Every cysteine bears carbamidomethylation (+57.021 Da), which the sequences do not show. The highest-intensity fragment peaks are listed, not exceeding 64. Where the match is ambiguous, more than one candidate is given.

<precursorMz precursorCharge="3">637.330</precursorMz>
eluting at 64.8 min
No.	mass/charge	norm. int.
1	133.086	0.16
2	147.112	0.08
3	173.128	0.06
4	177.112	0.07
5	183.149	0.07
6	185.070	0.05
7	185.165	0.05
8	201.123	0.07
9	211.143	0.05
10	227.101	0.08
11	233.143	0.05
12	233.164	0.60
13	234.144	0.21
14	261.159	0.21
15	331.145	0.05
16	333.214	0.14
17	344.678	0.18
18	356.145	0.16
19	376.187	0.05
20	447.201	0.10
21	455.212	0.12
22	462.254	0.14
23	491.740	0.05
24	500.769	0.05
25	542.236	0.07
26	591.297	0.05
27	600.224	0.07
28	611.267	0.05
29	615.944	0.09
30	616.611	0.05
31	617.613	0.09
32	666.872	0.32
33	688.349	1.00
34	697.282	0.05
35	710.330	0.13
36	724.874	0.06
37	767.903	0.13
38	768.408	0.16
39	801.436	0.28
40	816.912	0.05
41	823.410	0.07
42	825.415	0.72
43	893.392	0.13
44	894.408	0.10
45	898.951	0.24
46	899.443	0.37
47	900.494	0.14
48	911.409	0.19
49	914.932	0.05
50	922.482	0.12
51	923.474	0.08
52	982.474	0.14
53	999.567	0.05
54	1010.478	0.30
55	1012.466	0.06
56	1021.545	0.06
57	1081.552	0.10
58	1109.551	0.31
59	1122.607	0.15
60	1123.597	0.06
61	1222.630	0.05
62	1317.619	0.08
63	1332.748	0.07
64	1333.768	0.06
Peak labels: 147.112 y1; 173.128 TV-CO internal; 183.149 PI-CO internal; 201.123 TV internal; 211.143 PI internal; 227.101 PE internal; 233.164 a2; 234.144 y2; 261.159 b2; 333.214 y3; 344.678 y6++; 356.145 PEE internal; 376.187 b3; 455.212 PEEV internal; 462.254 y4; 591.297 y5; 600.224 b5; 688.349 y6; 697.282 b6; 767.903 y14++; 768.408 y14++ 13C; 801.436 y7; 825.415 y15++; 893.392 b8-H2O; 898.951 y16++; 900.494 y8; 911.409 b8; 999.567 y9; 1010.478 b9; 1081.552 a10; 1109.551 b10; 1222.630 b11
Matches: {"LFDSDPITVVLPEEVSK with a sodium ion in place of a proton (+21.982 Da); the site is not settled": "highly likely, 90%"}
Taxon: Mus musculus

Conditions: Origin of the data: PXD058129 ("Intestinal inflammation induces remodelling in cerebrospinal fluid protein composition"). Sample origin: Mus musculus. Sample details: material: cerebrospinal fluid; extract: ENRICH-iST bead enrichment. Cleaved with trypsin. Data were collected on Q Exactive.